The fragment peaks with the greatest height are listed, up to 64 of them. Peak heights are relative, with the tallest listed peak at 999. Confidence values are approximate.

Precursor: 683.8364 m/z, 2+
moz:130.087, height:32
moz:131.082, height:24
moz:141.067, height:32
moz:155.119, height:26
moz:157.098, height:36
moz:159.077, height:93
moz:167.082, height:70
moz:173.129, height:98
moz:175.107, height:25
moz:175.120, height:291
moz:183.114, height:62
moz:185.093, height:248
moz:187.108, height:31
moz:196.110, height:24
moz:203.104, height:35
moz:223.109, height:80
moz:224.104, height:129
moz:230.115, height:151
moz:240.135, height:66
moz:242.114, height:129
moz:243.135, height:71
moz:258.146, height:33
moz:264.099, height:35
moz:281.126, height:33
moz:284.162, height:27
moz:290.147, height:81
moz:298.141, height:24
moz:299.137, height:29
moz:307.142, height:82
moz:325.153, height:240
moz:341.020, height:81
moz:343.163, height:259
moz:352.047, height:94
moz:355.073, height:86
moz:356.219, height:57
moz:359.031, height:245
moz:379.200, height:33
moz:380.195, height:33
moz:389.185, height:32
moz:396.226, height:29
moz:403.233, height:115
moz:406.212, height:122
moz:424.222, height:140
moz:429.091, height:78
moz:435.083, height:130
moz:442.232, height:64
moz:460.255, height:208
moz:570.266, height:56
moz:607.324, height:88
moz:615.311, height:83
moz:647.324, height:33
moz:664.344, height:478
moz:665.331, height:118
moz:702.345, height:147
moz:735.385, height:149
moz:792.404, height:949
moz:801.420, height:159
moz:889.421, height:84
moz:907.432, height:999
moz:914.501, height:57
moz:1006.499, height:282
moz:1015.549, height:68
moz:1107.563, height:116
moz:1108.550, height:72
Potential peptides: {"GTTTVDGAGFGIDR": 0.99}
Mods: none
Chemical formula: C57H91N17O22
Monoisotopic mass: 1365.6525 Da
Precursor mass error: +4.2 ppm
Backbone bonds with an ion: 11 of 13
Source protein: SURP and G-patch domain-containing protein 1 (SUGP1, Q8IWZ8)
Species: Homo sapiens
Precursor neutral mass: 1365.658 Da
Order taken from the database: G1-T2, V5-D6
Fragment ions:
m/z 175.120: y1
m/z 290.147: y2
m/z 403.233: y3
m/z 460.255: y4
m/z 607.324: y5
m/z 664.344: y6
m/z 735.385: y7
m/z 792.404: y8
m/z 1006.499: y10
m/z 1107.563: y11
m/z 159.077: b2
m/z 907.432: b10
m/z 647.324: y6-17
m/z 141.067: b2-18
m/z 242.114: b3-18
m/z 343.163: b4-18
m/z 442.232: b5-18
m/z 889.421: b10-18
m/z 131.082: a2
m/z 175.107: internal TT-28
m/z 185.093: internal TT-18
m/z 203.104: internal TT

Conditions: The sample comes from Homo sapiens. Cleaved with trypsin. Fragmentation | HCD.